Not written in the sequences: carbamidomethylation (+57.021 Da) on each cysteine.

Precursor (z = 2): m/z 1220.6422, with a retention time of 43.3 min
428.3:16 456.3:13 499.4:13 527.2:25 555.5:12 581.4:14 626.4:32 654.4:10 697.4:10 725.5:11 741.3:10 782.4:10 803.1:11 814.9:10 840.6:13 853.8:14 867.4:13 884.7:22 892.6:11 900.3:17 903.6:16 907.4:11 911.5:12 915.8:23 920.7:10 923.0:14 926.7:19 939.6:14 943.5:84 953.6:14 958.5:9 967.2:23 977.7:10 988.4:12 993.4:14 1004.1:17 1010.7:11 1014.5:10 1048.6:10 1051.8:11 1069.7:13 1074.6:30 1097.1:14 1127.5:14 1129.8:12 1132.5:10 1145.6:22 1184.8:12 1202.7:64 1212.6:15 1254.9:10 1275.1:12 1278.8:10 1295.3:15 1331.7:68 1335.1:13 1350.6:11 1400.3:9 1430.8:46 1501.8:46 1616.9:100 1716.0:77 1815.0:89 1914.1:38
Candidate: AVDGALVVVDAVEGAMPQTETVLR (0.99)
Bond coverage: 11 of 23 | Order taken from the database: A1-L6, P17-R24
Peak identities:
ion	m/z
a6	499.4
b6	527.2
b7	626.4
a8	697.4
b8	725.5
a10	911.5
b10	939.6
y8	943.5
b11	1010.7
y9	1074.6
y10	1145.6
y11	1202.7
y12	1331.7
y13	1430.8
y14	1501.8
y15	1616.9
y16	1716.0
y17	1815.0
y18	1914.1

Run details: Sample details: run type: fraction series; organism: Candidatus Nanohaloarchaeum antarcticus with Halorubrum lacusprofundi (enrichment co-culture); material: cells (whole cell protein extract); extract: SDS-PAGE gel slice, in-gel trypsin digest; fraction: gel slice 95-175 kDa. Peptides were produced with trypsin as the protease. What were the spectra measured on? Orbitrap Fusion Lumos. Fragment masses are of low resolution, good to about 0.5 m/z.